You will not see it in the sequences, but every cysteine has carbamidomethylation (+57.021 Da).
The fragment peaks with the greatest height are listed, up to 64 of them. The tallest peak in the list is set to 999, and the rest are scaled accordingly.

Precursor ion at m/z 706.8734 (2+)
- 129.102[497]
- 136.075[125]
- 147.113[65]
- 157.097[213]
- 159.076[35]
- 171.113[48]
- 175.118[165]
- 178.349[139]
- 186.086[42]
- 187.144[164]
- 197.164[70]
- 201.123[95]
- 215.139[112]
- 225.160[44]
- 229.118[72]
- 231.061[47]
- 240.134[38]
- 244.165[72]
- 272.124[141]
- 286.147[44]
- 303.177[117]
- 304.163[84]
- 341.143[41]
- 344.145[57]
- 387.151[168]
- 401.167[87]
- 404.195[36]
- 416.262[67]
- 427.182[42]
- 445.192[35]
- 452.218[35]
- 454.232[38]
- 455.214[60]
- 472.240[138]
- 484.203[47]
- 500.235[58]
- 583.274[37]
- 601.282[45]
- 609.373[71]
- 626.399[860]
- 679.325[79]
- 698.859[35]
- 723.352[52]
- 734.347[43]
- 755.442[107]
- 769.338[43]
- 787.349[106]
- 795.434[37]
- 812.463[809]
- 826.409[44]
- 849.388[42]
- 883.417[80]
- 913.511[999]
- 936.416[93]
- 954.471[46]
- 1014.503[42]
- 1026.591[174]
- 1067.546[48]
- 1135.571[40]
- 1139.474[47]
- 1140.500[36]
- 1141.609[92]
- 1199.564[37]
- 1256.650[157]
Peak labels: {"y8+": 913.511, "y5+": 626.399, "y7+": 812.463, "a2+": 129.102, "b2+": 157.097, "y9+": 1026.591, "b4+": 387.151, "y1+": 175.118, "internal IT-CO": 187.144, "y11+": 1256.650, "b3+": 272.124, "a5+": 472.240, "y2+": 303.177, "internal IT": 215.139, "y6+": 755.442, "b8+": 787.349, "internal DI-CO": 201.123, "internal DI": 229.118, "y5-NH3+": 609.373, "y3+": 416.262, "b5+": 500.235, "internal DDI": 344.145, "internal DD": 231.061, "b6+": 601.282, "b8-H2O+": 769.338, "b6-H2O+": 583.274, "y7-NH3+": 795.434, "internal DDIT": 445.192, "internal TG": 159.076}
Ranking:
1. GVDDITGEPLIQR, probability 0.85
2. GVDDLTGEPLIQR, probability 0.10
Chemical formula: C60H101N17O22
Calculated monoisotopic mass: 1411.7307 Da
Explained intensity: 74%
Bond coverage: 10 of 12
Neutral mass: 1411.732 Da

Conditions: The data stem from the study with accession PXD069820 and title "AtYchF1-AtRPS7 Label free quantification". Source organism: Arabidopsis thaliana. The digest was prepared with trypsin. Measured on Orbitrap Fusion Lumos (HCD).